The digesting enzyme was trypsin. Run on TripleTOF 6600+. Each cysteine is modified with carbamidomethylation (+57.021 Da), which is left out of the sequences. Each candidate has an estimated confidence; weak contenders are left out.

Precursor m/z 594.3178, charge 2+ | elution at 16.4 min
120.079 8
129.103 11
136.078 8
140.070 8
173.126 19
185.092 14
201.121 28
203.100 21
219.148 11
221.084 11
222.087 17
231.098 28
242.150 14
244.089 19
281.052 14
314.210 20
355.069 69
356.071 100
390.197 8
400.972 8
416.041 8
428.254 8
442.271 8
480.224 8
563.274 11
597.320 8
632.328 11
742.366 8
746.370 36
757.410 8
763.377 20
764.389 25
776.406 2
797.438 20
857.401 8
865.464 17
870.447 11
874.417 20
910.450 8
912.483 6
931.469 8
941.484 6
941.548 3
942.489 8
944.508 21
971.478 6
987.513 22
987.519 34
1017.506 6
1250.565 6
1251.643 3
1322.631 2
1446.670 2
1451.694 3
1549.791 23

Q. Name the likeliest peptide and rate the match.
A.
* SLLQNEIDQK (prob. 99%)

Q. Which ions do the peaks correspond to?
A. y1-H2O (129.103); a2 (173.126); b2 (201.121); b3 (314.210); y3 (390.197); b4 (442.271); y5 (632.328); y6 (746.370); y7-NH3 (857.401); y7 (874.417); y8 (987.513)

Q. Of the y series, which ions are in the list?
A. y3, y5, y6, y7 and y8.

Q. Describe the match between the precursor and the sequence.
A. Theoretical m/z = 594.3170, thus error = +1.4 ppm.